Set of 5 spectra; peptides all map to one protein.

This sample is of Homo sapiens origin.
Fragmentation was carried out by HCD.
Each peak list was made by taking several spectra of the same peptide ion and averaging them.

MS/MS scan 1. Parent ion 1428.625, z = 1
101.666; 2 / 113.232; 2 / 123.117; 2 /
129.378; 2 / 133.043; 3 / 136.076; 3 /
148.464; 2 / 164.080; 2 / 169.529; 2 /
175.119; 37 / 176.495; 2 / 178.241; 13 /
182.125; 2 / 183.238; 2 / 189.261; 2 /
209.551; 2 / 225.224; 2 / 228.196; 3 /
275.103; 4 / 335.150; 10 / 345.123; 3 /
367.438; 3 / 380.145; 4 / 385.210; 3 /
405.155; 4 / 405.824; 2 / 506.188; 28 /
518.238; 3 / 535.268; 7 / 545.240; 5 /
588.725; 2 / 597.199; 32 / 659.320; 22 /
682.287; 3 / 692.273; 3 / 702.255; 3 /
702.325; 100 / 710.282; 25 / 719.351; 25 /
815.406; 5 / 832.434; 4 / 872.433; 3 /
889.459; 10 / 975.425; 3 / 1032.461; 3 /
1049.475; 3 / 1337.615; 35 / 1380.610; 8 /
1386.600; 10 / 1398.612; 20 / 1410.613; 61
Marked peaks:
y1 +R 175.119
y2 +C(cam) 335.150
y4 +LS 535.268
y6 +PS 719.351
y7 +L 832.434
y8 +G 889.459
b3 +(ac)-SYS 380.145
b5 +C(cam)G 597.199
b6 +L 710.282
y6-17 702.325
y7-17 815.406
y8-17 872.433
y9-17 1032.461
b6-18 692.273
a6 682.287
precursor-18 1410.613
internal-PSLS 385.210
internal-PSLSC(cam) 545.240
imm. C(cam) 133.043
imm. Y 136.076
Best candidate: (ac)-SYSC(cam)GLPSLSC(cam)R
Estimated confidence: 0.99

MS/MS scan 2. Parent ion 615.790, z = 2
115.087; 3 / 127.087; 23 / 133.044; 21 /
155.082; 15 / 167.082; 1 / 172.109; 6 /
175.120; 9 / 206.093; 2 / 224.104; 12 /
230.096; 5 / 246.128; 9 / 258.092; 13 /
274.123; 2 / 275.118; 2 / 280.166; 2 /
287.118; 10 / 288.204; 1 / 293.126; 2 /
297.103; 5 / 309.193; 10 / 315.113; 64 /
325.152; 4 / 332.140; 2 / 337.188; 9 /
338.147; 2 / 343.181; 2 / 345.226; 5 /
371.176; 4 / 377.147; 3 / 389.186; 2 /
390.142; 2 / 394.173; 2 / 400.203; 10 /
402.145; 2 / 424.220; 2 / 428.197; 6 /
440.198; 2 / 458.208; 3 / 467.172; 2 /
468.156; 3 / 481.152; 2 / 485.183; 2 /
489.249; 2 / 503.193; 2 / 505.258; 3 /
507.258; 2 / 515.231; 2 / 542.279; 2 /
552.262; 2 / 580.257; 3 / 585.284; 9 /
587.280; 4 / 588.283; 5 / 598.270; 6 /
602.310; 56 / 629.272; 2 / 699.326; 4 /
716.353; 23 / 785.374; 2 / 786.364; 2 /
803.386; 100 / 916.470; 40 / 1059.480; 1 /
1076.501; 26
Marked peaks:
y1 +R 175.120
y2 +L 288.204
y3 +G 345.226
y4 +C(cam) 505.258
y5 +P 602.310
y6 +N 716.353
y7 +S 803.386
y8 +I 916.470
y9 +C(cam) 1076.501
y10^2 +P 587.280
b2 +GP 155.082
b3 +C(cam) 315.113
b4 +I 428.197
b5 +S 515.231
b6 +N 629.272
y5-17 585.284
y6-17 699.326
y7-18 785.374
y7-17 786.364
y9-17 1059.480
b3-18 297.103
a2 127.087
a3 287.118
a4 400.203
internal-PC(cam)-28 230.096
internal-C(cam)I-28 246.128
internal-PC(cam) 258.092
internal-C(cam)I 274.123
internal-PC(cam)I 371.176
internal-PC(cam)IS 458.208
imm. C(cam) 133.044
Best candidate: GPC(cam)ISNPC(cam)GLR
Estimated confidence: 0.99

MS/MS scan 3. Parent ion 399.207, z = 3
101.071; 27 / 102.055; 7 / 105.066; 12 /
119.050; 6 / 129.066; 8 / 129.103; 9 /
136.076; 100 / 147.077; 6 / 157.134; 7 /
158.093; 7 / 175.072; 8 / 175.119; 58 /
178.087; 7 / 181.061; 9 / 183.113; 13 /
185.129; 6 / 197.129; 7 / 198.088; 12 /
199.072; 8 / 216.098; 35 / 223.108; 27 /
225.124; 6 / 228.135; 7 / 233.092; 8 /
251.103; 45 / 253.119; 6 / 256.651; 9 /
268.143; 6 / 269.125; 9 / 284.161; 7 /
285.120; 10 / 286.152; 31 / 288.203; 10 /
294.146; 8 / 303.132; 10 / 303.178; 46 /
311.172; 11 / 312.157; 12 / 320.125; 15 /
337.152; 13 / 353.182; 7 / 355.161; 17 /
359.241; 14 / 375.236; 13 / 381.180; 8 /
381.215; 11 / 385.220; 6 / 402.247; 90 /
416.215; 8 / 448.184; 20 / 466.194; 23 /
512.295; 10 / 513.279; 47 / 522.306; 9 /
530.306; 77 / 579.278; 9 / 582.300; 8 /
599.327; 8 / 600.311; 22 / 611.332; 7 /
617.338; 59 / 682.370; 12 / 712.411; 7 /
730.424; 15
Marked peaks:
y1 +R 175.119
y2 +Q 303.178
y3 +V 402.247
y4 +Q 530.306
y5 +S 617.338
y6 +L 730.424
b2 +YS 251.103
b4 +SQ 466.194
b5 +L 579.278
y1-17 158.093
y2-17 286.152
y3-17 385.220
y4-18 512.295
y4-17 513.279
y5-18 599.327
y5-17 600.311
y6-18 712.411
b2-18 233.092
b3-18 320.125
b4-18 448.184
a2 223.108
internal-SS-28 147.077
internal-SS 175.072
internal-SQ-18 198.088
internal-SQ 216.098
internal-QV 228.135
internal-SSQ-18 285.120
internal-SSQ 303.132
internal-SSQL 416.215
imm. Q 101.071
imm. Y 136.076
Best candidate: YSSQLSQVQR
Estimated confidence: 0.99

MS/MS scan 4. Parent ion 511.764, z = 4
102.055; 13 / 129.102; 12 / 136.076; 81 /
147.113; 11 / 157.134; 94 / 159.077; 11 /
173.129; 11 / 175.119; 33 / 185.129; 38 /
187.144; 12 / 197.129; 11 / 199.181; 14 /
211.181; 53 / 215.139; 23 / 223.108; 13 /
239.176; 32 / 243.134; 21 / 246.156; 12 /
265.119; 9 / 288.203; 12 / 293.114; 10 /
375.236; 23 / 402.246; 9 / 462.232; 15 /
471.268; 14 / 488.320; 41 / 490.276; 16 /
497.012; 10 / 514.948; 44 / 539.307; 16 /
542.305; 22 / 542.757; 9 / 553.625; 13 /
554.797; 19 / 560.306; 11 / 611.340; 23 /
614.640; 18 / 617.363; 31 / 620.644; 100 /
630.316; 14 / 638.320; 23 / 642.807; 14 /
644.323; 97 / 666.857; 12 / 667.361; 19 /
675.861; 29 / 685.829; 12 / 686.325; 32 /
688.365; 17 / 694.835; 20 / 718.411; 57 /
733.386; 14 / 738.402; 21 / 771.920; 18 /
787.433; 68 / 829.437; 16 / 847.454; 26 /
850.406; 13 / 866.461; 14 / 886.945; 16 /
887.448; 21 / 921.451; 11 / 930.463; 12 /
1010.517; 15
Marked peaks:
y1 +R 175.119
y2 +L 288.203
y3 +S 375.236
y4 +L 488.320
y5 +E 617.363
y6 +T 718.411
y7 +E 847.454
y8 +Y 1010.517
y12^2 771.920
y12^3 514.948
y13^2 +D 829.437
y14^2 +D 886.945
y15^2 +S 930.463
y15^3 620.644
y16^3 +A 644.323
b2 +LA 185.129
y15-18^2 921.451
a2 157.134
internal-AS 159.077
internal-EL-28 215.139
internal-EL 243.134
internal-YE-28 265.119
internal-YE 293.114
imm. E 102.055
imm. Y 136.076
y14^2 iso1 887.448
Best candidate: LASDDFRTKYETELSLR
Estimated confidence: 0.99

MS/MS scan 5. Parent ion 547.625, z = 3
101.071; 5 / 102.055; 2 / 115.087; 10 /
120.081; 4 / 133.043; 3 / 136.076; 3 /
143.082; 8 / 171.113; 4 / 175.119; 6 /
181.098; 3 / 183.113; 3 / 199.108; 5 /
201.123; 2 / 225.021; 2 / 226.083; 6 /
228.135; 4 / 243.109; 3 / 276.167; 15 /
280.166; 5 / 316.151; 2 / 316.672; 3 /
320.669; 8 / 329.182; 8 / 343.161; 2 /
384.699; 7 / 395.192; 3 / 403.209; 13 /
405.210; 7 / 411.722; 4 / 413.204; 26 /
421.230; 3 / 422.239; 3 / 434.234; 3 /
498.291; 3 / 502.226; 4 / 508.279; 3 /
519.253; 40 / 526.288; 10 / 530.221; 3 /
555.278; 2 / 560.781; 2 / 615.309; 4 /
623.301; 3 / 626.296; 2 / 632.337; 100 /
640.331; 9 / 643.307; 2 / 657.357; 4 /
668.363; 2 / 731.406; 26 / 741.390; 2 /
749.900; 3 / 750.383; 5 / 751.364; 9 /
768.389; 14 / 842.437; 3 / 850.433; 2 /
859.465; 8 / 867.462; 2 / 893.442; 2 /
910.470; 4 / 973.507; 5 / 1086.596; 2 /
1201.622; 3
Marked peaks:
y1 +R 175.119
y2 +T 276.167
y3 +E 405.210
y4 +N 519.253
y5 +L 632.337
y5^2 316.672
y6 +V 731.406
y7 +Q 859.465
y8 +N 973.507
y9 +L 1086.596
y10 +D 1201.622
y13^2 +PTV 749.900
b2 +AA 143.082
b6 555.278
b7 +L 668.363
b9 +NQ 910.470
y4-17 502.226
y5-17 615.309
y7-17 842.437
y7-18^2 421.230
y13-17^2 741.390
b5-18 422.239
b9-17 893.442
a2 115.087
internal-PT-28 171.113
internal-PT-18 181.098
internal-TV-18 183.113
internal-PT 199.108
internal-TV 201.123
internal-LN 228.135
internal-NQ 243.109
internal-TVD 316.151
internal-DLN 343.161
internal-PTVD 413.204
internal-PTVDL 526.288
internal-PTVDLN 640.331
imm. Q 101.071
imm. E 102.055
Best candidate: AAPTVDLNQVLNETR
Estimated confidence: 0.99

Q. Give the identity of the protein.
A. Keratin, type I cuticular Ha3-I (KRT33A, O76009).

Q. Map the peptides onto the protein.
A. SYSCGLPSLSCR (2-13), LASDDFRTKYETELSLR (136-152), AAPTVDLNQVLNETR (215-229), YSSQLSQVQR (307-316), GPCISNPCGLR (383-393).

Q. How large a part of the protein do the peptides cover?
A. A total of 65 of 404 residues (16%).